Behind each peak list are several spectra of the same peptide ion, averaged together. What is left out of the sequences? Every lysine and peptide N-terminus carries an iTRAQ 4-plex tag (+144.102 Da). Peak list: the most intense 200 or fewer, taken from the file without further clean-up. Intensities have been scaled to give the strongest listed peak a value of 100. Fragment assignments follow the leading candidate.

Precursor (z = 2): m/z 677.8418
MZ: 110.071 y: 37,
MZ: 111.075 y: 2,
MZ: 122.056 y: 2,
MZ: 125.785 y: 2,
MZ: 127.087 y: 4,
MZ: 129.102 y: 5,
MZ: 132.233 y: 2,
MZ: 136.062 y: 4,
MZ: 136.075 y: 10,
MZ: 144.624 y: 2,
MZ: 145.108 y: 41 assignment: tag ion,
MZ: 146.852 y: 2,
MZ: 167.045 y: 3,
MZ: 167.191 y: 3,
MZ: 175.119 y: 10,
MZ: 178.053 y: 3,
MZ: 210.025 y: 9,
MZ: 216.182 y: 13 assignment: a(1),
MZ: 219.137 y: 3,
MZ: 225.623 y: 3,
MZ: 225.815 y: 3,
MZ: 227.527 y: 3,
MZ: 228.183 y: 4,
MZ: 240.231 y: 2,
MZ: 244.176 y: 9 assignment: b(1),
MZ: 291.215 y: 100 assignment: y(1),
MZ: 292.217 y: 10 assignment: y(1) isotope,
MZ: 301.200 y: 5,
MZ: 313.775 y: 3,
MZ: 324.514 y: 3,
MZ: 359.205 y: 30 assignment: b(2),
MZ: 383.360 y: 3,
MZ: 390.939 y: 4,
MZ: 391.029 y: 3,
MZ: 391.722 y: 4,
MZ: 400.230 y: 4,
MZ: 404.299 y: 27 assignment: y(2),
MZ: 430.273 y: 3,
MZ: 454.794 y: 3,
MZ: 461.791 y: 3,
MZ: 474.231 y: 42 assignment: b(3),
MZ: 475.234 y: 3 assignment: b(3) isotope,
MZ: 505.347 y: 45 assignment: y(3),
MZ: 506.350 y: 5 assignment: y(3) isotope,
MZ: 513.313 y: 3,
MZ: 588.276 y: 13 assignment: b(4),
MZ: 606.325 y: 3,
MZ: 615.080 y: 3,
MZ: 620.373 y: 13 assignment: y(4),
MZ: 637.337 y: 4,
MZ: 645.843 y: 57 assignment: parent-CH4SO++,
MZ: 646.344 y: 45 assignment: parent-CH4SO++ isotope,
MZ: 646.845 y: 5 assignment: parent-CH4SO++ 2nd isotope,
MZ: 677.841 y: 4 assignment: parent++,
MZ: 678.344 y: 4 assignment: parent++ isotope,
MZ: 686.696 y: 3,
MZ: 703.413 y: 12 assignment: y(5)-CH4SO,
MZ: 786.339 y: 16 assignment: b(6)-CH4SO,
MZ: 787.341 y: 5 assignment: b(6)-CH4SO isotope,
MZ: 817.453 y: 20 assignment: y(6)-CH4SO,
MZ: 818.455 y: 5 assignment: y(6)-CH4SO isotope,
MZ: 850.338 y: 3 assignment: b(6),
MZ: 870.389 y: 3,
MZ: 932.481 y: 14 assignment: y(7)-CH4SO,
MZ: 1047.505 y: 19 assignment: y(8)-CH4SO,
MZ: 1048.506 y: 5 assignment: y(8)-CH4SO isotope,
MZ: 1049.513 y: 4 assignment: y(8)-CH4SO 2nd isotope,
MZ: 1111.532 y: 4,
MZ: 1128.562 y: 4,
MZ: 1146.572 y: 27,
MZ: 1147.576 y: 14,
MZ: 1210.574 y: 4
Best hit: VDDNM(ox)DTLK [99%]
Modified residues: oxidation on M5; Intensity explained: 72%

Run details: The sample was sourced from Plasmodium falciparum. Which fragmentation method? HCD.